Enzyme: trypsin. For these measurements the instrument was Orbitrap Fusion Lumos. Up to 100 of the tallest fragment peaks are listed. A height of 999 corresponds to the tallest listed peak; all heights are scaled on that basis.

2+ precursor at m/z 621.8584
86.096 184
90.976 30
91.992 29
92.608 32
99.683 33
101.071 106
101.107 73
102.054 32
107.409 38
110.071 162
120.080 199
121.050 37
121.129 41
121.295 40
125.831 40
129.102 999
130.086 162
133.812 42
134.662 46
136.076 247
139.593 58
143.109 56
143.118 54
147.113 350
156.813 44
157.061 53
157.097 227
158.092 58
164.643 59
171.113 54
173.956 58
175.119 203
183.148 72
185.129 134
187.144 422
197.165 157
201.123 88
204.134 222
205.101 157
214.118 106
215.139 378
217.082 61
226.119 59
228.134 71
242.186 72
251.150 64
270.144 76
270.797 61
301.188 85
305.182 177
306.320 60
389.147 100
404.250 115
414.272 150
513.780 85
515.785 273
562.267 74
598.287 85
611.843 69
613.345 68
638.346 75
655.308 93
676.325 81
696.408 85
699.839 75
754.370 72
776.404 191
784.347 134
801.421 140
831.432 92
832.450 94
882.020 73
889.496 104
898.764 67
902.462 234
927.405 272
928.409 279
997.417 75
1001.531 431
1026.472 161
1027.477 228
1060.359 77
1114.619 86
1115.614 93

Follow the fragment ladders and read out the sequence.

Precursor (2+) at m/z 621.8584: neutral mass 1241.702 Da.

y ions, from the C-terminus, starting at water plus a proton (19.018):
y1 147.113: +128.095 = K
y2 204.134: +57.021 = G
y3 305.182: +101.048 = T
y4 404.250: +99.068 = V
y6 638.346: +234.096 = possibly A + Y, or F + S, or H + P (order not shown)
y7 801.421: +163.075 = Y
y8 902.462: +101.041 = T
y9 1001.531: +99.069 = V
y10 1114.619: +113.088 = L/I
Delta (MH+ - last y): 128.09 = K

So far the sequence reads KLVTY<234.096>VTGK, with masses in place of the unread parts. Read L as L or I.

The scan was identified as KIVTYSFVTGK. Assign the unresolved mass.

The gap of 234.096 is SF, calculated 234.100.
Total: 1241.702 Da calculated, 1241.702 Da from the precursor.

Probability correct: 0.99
Peak annotations: 147.113 = y1; 204.134 = y2; 305.182 = y3; 404.250 = y4; 638.346 = y6; 801.421 = y7; 902.462 = y8; 1001.531 = y9; 1114.619 = y10; 242.186 = b2; 129.102 = y1-H2O; 130.086 = y1-NH3; 101.107 = a1; 613.345 = p-NH3(2+); 86.096 = imm(L/I); 120.080 = imm(F); 136.076 = imm(Y); 1115.614 = y10 M+1